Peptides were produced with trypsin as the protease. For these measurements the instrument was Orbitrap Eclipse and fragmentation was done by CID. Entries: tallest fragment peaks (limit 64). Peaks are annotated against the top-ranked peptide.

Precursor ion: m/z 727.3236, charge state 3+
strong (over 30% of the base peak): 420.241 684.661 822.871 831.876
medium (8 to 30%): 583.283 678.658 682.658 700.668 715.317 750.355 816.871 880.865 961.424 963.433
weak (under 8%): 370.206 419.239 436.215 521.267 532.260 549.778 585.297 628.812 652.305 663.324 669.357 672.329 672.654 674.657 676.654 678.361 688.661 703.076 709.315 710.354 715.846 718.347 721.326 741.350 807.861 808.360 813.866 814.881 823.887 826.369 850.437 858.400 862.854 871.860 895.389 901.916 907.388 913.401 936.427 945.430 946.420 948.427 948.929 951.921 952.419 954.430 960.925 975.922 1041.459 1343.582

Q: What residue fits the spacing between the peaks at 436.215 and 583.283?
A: The difference is 147.068, which corresponds to phenylalanine (F), residue mass 147.068.

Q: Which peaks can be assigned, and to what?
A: 436.215: y4 | 583.283: y5 | 880.865: y16 2+ | 420.241: b1 | 370.206: b3 2+ | 521.267: b6 2+ | 549.778: b7 2+ | 585.297: b8 2+ | 628.812: b9 2+ | 672.329: b10 2+ | 715.846: b11 2+ | 652.305: y6-H3PO4 | 826.369: y8-H3PO4 | 913.401: y9-H3PO4 | 1041.459: y11-H3PO4 | 1343.582: y14-H3PO4 | 831.876: y16-H3PO4 2+ | 871.860: y16-H2O 2+ | 850.437: b4-NH3 | 663.324: b10-H2O 2+ | 750.355: b12-H3PO4 2+ | 823.887: b13-H3PO4 2+ | 907.388: b14-H2O 2+ | 954.430: b16-H3PO4 2+ | 721.326: p-H2O 3+

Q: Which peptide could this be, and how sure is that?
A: {"[TMTpro]-DYRQSSGASSSS[Phospho]FSSSR": "very likely", "[TMTpro]-DYRQSSGASSS[Phospho]SFSSSR": "long shot"}
The peaks do not settle the modification site.

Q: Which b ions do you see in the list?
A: b1, b3, b6, b7, b8, b9, b10 and b11.

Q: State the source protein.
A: ATP-dependent RNA helicase DDX3X (Ddx3x, Q62167), residues 601 to 617.

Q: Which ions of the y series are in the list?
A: y4, y5 and y16.